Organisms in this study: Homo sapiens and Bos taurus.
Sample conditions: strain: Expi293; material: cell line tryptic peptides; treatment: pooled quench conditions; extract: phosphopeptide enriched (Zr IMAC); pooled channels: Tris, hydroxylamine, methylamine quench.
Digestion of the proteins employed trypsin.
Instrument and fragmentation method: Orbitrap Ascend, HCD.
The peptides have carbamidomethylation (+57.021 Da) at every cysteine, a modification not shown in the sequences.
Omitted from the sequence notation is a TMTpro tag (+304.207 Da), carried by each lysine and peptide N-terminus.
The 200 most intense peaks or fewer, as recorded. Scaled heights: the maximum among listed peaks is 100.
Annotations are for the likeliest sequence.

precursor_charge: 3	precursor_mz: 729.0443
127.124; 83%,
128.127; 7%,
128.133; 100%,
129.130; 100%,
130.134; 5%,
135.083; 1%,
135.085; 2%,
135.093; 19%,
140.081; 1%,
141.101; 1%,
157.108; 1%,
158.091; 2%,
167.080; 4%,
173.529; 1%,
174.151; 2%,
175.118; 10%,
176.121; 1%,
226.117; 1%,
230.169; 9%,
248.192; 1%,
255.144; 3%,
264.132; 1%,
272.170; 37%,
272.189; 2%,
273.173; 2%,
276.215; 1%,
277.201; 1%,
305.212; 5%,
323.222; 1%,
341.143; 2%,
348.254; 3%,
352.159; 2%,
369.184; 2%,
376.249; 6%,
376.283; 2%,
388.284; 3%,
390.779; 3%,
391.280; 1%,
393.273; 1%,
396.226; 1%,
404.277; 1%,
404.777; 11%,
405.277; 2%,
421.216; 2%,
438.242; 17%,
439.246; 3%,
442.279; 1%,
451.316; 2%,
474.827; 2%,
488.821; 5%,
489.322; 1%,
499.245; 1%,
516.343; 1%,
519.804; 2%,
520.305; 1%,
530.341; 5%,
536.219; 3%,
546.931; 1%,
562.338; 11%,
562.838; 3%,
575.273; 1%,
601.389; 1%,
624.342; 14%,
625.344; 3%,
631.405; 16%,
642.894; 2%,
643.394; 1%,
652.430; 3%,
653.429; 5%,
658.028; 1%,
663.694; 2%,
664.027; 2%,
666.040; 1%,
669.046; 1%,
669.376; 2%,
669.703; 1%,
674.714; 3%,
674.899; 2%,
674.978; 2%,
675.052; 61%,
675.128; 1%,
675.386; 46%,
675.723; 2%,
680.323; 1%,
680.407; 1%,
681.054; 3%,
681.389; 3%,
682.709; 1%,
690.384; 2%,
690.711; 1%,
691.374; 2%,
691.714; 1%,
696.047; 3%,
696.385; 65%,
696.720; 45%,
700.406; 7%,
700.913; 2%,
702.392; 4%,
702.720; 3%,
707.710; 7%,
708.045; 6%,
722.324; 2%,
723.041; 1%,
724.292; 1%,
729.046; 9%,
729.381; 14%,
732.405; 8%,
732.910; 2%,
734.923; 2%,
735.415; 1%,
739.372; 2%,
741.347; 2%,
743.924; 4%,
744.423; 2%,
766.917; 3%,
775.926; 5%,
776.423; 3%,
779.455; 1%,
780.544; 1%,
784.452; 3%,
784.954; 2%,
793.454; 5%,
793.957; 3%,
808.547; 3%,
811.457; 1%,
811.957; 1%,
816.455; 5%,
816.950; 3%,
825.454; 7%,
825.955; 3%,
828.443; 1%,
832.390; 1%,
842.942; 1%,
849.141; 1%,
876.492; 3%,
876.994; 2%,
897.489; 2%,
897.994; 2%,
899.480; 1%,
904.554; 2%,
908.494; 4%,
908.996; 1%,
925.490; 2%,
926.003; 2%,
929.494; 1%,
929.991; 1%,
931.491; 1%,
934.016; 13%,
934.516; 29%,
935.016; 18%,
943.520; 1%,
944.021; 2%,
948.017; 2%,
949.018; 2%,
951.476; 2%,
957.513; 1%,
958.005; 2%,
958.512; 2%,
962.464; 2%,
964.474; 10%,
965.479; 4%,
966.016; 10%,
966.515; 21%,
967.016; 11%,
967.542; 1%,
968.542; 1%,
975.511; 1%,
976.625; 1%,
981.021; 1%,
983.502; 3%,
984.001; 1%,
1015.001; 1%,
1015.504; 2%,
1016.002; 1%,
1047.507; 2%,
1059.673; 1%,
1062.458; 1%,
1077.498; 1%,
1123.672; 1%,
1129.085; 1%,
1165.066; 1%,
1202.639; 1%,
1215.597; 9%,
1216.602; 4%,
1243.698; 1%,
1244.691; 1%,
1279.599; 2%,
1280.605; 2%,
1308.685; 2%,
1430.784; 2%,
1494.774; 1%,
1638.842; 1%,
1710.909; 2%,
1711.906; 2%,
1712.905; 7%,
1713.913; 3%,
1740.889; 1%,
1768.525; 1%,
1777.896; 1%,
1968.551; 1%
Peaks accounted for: 175.118 (y1); 272.170 (y2); 536.219 (y4); 722.324 (y6); 1062.458 (y9); 376.249 (b1); 808.547 (b2); 404.777 (b2^2); 488.821 (b4^2); 1123.672 (b5); 562.338 (b5^2); 674.899 (b7^2); 732.405 (b8^2); 775.926 (b9^2); 825.454 (b10^2); 157.108 (y1-H2O); 158.091 (y1-NH3); 255.144 (y2-NH3); 438.242 (y4-H3PO4); 624.342 (y6-H3PO4); 739.372 (y7-H3PO4); 964.474 (y9-H3PO4); 1279.599 (y12-H3PO4); 1059.673 (b5-CH4SO); 766.917 (b9-H2O^2); 816.455 (b10-H2O^2); 908.494 (b12-H3PO4^2); 348.254 (a1); 696.385 (p-H3PO4^3); 707.710 (p-CH4SO^3); 723.041 (p-H2O^3); 729.046 (p^3); 226.117 (int PQ); 341.143 (int PQD); 305.212 (tag ion); 127.124 (reporter); 128.127 (reporter); 128.133 (reporter); 129.130 (reporter); 130.134 (reporter); 176.121 (y1 M+1); 273.173 (y2 M+1); 405.277 (b2^2 M+1); 439.246 (y4-H3PO4 M+1); 489.322 (b4^2 M+1); 562.838 (b5^2 M+1); 625.344 (y6-H3PO4 M+1); 696.720 (p-H3PO4^3 M+1); 708.045 (p-CH4SO^3 M+1); 729.381 (p^3 M+1); 732.910 (b8^2 M+1); 776.423 (b9^2 M+1); 816.950 (b10-H2O^2 M+1); 825.955 (b10^2 M+1); 908.996 (b12-H3PO4^2 M+1); 965.479 (y9-H3PO4 M+1); 1280.605 (y12-H3PO4 M+1)
Call: AKPAM[+15.9949]PQDSVPS[+79.9663]PR
Confidence in the match: high, 99%
Elemental formula: C79[13C]14H156N21[15N]4O30PS
Intensity explained: 57%
Source protein: ATP-citrate synthase (ACLY, P53396)
Location: 470-483